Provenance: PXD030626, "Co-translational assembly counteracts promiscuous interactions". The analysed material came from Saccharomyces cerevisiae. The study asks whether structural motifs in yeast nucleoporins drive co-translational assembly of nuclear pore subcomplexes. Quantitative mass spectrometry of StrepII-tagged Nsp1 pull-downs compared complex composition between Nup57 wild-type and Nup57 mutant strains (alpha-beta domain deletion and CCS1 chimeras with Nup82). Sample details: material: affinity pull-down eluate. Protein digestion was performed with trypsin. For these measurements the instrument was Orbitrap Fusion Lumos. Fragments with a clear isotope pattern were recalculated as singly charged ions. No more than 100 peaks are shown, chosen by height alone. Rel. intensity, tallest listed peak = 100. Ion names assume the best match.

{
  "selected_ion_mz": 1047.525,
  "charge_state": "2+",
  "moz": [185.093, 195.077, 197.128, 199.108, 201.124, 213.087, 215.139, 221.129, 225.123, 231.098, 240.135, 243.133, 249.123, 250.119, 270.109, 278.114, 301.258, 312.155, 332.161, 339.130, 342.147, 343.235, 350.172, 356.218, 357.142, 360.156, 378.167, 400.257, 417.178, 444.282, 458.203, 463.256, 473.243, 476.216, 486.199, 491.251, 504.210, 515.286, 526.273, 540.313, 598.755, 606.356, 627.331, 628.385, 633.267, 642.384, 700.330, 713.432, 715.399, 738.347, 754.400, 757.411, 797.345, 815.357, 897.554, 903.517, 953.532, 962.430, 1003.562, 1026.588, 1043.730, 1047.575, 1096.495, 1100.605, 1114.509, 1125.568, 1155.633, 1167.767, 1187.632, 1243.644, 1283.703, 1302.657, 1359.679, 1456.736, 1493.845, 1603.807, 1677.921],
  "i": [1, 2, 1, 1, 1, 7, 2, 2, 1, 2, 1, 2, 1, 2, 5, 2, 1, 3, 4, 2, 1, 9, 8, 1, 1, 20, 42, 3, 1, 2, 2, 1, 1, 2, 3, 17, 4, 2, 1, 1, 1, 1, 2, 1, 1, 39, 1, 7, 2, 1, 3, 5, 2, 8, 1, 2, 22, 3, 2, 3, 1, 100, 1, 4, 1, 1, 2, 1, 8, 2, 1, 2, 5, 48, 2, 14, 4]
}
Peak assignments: 197.128: internal-PV | 199.108: internal-PT | 213.087: b2-H2O | 221.129: internal-TF-CO | 231.098: b2 | 249.123: internal-TF | 270.109: internal-PGD | 312.155: internal-PVD | 332.161: internal-SFP | 343.235: y3 | 350.172: a3 | 357.142: internal-PGDS | 360.156: b3-H2O | 378.167: b3 | 417.178: internal-FPGD | 444.282: y4 | 463.256: a4 | 473.243: b4-H2O | 491.251: b4 | 504.210: internal-PGDSF | 642.384: y6 | 757.411: y7 | 953.532: y9 | 1100.605: y10 | 1187.632: y11 | 1302.657: y12 | 1359.679: y13 | 1456.736: y14 | 1603.807: y15
Top hit: (+42.01)-STFIFPGDSFPVDPTTPVK
Confidence in the match: 0.99
Mods: acetylation on the N-terminus; Formula: C99H144N20O30; Calculated monoisotopic mass: 2093.0357 Da; Explained intensity: 59%; Bond coverage: 13 of 18; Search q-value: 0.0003; Protein match: Exosome complex component RRP40 (RRP40, Q08285); Location: 2-20; Observed mass: 2093.035 Da; Residues whose order the peaks leave open: S1-T2, P11-V12, P14-T15, P17-K19